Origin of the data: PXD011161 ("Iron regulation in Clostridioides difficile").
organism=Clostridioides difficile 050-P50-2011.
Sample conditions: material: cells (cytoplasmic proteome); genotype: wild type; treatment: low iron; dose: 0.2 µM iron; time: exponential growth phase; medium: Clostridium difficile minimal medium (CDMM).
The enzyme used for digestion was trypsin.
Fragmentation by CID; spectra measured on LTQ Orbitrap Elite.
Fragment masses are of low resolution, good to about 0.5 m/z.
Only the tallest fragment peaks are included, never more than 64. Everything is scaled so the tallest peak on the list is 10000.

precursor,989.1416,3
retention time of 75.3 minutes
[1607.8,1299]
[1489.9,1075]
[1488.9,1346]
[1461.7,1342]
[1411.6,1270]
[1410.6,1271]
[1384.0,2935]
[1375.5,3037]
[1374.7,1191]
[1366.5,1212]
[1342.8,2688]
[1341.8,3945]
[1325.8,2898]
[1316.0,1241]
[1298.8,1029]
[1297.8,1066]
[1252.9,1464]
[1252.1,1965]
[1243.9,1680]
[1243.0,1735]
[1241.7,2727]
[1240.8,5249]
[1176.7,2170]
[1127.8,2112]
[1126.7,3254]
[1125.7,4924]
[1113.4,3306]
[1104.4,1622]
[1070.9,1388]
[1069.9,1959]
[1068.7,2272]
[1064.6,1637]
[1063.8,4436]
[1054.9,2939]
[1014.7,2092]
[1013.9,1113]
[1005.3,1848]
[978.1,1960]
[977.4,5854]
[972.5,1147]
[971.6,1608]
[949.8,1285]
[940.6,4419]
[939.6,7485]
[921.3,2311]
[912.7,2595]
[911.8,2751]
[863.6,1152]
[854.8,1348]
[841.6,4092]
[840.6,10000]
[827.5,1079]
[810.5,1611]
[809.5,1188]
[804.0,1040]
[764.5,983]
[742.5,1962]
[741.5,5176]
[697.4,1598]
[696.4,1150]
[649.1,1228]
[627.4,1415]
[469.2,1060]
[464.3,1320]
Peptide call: QATNAEVLKEDDYFTDGEVVNYFVAK [99%]
PTMs: none
Molecular formula: C133H197N31O46
Calculated monoisotopic mass: 2964.4029 Da
Precursor mass error: +0.0 ppm
Backbone bonds with an ion: 12 of 25
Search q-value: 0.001
Observed mass: 2964.403 Da
Matched peaks:
y_4 464.3
y_5 627.4
b_7-H2O 696.4
b_7-NH3 697.4
y_6 741.5
y_6 isotope 742.5
b_14-H2O^2+ 804.0
b_8-H2O 809.5
b_8-NH3 810.5
b_8 827.5
y_7 840.6
y_7 isotope 841.6
b_15^2+ 863.6
b_16^2+ 921.3
y_8 939.6
y_8 isotope 940.6
b_17^2+ 949.8
b_18^2+ 1013.9
b_19^2+ 1063.8
y_9 1068.7
y_9 isotope 1069.9
b_20^2+ 1113.4
y_10 1125.7
y_11 or y_21^2+ 1240.8
b_12-NH3 1297.8
b_12-NH3 isotope 1298.8
y_12 1341.8
y_12 isotope 1342.8
b_24^2+ or y_24-H2O^2+ 1374.7
y_24^2+ 1384.0
y_13 1488.9
y_13 isotope 1489.9
b_14-NH3 1607.8